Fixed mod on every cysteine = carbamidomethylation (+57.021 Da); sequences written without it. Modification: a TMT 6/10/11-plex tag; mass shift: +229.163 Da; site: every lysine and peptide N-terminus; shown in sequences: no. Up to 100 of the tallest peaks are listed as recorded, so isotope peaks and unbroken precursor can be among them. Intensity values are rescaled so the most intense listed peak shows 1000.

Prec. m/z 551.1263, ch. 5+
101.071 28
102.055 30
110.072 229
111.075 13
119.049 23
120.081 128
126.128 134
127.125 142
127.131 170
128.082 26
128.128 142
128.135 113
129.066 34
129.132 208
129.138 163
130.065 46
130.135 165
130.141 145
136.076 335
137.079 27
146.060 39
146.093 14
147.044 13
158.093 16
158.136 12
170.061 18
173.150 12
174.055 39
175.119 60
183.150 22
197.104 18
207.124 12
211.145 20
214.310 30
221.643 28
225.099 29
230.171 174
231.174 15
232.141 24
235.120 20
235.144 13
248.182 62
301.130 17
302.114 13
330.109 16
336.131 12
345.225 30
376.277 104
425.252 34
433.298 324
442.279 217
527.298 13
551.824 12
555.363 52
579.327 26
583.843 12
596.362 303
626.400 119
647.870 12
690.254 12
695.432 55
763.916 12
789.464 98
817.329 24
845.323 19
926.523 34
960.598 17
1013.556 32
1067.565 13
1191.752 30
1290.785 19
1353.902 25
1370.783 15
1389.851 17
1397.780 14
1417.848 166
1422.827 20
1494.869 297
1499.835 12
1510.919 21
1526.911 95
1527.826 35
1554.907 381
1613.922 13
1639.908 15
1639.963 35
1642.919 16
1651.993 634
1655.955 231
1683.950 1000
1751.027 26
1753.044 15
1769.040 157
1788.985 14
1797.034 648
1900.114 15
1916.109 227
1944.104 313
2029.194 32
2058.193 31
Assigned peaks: 376.277 (y1 +K), 433.298 (y2 +G), 596.362 (y3 +Y), 695.432 (y4 +V), 1191.752 (b4), 1417.848 (b6 +PE), 1554.907 (b7 +H), 1683.950 (b8 +E), 1797.034 (b9 +L), 1944.104 (b10 +F), 1900.114 (y12-H2O), 1389.851 (a6), 1526.911 (a7), 1655.955 (a8), 1769.040 (a9), 1916.109 (a10), 102.055 (E immonium), 110.072 (H immonium), 120.081 (F immonium), 136.076 (Y immonium), 230.171 (cleaved tag), 126.128 (reporter), 127.125 (reporter), 127.131 (reporter), 128.128 (reporter), 128.135 (reporter), 129.132 (reporter), 129.138 (reporter), 130.135 (reporter), 130.141 (reporter), 111.075 (H immonium iso1), 137.079 (Y immonium iso1), 231.174 (cleaved tag iso1)
Candidates, best first: {"SCKKPEHELFLVYGK": "secure, 99%"}
Chemical formula: C116[13C]16H211N25[15N]4O31S | Theoretical neutral mass: 2750.5965 Da | Share of listed intensity explained: 70% | Cleavages seen: 10 of 14 | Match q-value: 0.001 | Stretches of unproven order: S1-K4, P5-E6

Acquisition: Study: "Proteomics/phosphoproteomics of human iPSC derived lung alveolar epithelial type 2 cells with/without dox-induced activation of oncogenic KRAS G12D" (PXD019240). Species: Homo sapiens. Digestion protease: trypsin. Instrument for these spectra: Q Exactive HF-X. Fragment peaks have been charge-reduced to 1+ wherever their charge could be determined.